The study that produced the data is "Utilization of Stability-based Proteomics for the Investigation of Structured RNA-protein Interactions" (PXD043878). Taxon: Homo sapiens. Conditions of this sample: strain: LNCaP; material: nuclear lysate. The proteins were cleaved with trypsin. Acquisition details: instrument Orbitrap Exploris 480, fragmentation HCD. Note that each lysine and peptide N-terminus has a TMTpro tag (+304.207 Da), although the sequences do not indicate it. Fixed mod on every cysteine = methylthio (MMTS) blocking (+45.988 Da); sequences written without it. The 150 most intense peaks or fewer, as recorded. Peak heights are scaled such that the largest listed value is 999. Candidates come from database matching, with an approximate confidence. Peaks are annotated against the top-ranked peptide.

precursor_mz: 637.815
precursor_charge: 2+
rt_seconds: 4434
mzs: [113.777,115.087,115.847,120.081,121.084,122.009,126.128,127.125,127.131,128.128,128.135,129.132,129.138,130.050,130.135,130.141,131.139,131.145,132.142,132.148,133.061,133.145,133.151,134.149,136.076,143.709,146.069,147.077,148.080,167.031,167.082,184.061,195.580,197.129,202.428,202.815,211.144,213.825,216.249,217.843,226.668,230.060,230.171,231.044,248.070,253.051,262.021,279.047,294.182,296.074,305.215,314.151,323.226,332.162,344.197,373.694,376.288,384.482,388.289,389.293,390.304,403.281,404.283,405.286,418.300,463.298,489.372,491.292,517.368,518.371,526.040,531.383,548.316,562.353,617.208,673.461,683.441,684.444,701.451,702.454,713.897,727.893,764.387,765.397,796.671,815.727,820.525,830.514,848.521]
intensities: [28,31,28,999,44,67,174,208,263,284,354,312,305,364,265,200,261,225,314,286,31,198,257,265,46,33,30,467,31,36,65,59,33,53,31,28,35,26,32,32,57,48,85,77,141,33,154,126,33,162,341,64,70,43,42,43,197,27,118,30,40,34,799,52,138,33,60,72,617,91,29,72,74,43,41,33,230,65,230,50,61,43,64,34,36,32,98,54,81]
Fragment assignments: 147.077 = y1; 296.074 = y2; 404.283 = b1; 517.368 = b2; 701.451 = b4; 848.521 = b5; 279.047 = y2-NH3; 683.441 = b4-H2O; 830.514 = b5-H2O; 376.288 = a1; 489.372 = a2; 673.461 = a4; 820.525 = a5; 211.144 = IP internal; 314.151 = PSF-H2O internal; 332.162 = PSF internal; 120.081 = immonium F; 305.215 = intact tag; 126.128 = reporter; 127.125 = reporter; 127.131 = reporter; 128.128 = reporter; 128.135 = reporter; 129.132 = reporter; 129.138 = reporter; 130.135 = reporter; 130.141 = reporter; 131.139 = reporter; 131.145 = reporter; 132.142 = reporter; 132.148 = reporter; 133.145 = reporter; 133.151 = reporter; 134.149 = reporter; 121.084 = immonium F isotope; 148.080 = y1 isotope; 405.286 = b1 isotope; 518.371 = b2 isotope; 684.444 = b4-H2O isotope; 702.454 = b4 isotope
Proposed sequence: VIPSFMCQ
Certainty: firm, 99%
Next best: none found
Modified residues: only the fixed ones | Cleavages seen: 6 of 7 | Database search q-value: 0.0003 | Protein: Peptidyl-prolyl cis-trans isomerase F, mitochondrial (PPIF, P30405)